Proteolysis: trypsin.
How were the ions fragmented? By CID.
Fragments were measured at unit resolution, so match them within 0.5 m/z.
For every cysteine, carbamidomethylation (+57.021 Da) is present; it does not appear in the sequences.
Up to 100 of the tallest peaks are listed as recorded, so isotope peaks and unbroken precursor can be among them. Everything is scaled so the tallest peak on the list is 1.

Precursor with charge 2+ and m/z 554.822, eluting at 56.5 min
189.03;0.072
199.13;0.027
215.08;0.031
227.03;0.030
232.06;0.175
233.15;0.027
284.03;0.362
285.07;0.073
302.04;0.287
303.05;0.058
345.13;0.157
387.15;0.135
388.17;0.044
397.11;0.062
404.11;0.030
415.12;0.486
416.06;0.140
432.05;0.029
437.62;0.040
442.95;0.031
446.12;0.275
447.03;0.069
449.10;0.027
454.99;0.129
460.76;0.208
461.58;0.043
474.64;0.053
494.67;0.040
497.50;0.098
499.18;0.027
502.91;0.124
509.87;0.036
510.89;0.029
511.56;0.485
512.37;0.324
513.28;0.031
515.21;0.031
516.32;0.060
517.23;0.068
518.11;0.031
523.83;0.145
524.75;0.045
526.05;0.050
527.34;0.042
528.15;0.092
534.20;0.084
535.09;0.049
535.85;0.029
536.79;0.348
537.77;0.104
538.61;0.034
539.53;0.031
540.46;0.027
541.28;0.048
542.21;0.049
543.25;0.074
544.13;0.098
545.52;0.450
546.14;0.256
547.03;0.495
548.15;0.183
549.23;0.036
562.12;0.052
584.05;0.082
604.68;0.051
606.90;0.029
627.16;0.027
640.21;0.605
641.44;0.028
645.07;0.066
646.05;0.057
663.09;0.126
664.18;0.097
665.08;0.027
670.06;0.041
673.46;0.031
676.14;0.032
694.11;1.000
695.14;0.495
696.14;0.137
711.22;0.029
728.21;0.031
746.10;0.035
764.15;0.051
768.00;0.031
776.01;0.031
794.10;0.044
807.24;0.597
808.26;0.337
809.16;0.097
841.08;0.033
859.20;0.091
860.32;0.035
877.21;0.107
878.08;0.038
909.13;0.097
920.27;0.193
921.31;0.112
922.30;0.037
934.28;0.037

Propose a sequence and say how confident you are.
- TSIIFTTLGR, near certain

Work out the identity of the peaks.
694.11 y6+, 807.24 y7+, 547.03 y5+, 695.14 y6+ iso1, 415.12 b4+, 545.52 precursor-H2O++, 284.03 b3-H2O+, 808.26 y7+ iso1, 302.04 b3+, 446.12 y4+, 460.76 y8++, 920.27 y8+, 548.15 y5+ iso1, 232.06 y2+, 345.13 y3+, 416.06 b4+ iso1, 387.15 a4+, 663.09 b6+, 921.31 y8+ iso1, 877.21 b8+, 544.13 b5-H2O+, 534.20 a5+, 189.03 b2+, 447.03 y4+ iso1, 397.11 b4-H2O+, 562.12 b5+, 764.15 b7+, 878.08 b8+ iso1, 934.28 b9+